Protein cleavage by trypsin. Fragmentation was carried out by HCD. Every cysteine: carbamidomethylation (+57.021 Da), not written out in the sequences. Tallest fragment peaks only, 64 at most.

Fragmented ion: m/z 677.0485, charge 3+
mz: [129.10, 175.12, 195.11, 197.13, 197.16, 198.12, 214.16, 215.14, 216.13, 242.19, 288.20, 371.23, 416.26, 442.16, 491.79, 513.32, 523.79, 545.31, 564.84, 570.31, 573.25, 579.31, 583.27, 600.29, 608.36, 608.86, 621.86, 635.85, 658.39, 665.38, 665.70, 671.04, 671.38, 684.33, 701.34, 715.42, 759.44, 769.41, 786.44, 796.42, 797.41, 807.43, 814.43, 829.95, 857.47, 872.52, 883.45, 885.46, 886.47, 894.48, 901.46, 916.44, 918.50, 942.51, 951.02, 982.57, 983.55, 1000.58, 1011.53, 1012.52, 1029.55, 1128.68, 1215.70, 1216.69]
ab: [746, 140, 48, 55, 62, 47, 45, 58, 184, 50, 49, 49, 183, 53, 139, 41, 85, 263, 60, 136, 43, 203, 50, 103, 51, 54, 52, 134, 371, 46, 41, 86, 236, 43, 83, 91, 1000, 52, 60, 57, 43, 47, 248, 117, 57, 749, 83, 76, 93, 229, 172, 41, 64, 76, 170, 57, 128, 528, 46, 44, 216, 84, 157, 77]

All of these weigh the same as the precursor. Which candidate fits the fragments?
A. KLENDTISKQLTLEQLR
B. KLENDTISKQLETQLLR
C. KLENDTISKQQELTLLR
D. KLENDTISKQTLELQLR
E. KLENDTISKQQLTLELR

Choose A, KLENDTISKQLTLEQLR.

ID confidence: very high, 99%
Matched peaks:
ion	m/z
y1	175.12
y2	288.20
y3	416.26
y4	545.31
y5	658.39
y6	759.44
y7	872.52
y8	1000.58
y9	1128.68
y9++	564.84
y10	1215.70
y10++	608.36
y12++	715.42
y14++	829.95
y15++	894.48
y16++	951.02
b2	242.19
b3	371.23
b5	600.29
b6	701.34
b7	814.43
b8	901.46
b9	1029.55
b10++	579.31
b11++	635.85
b14++	807.43
y8-H2O	982.57
y8-NH3	983.55
y8-H2O++	491.79
y16-NH3++	942.51
b5-NH3	583.27
b7-H2O	796.42
b7-NH3	797.41
b8-H2O	883.45
b9-NH3	1012.52
b10-H2O++	570.31
a7	786.44
p-H2O+++	671.04
p-NH3+++	671.38
internal-TI-H2O	197.13
internal-SK-H2O	198.12
internal-TI	215.14
internal-SK	216.13
y10++ M+1	608.86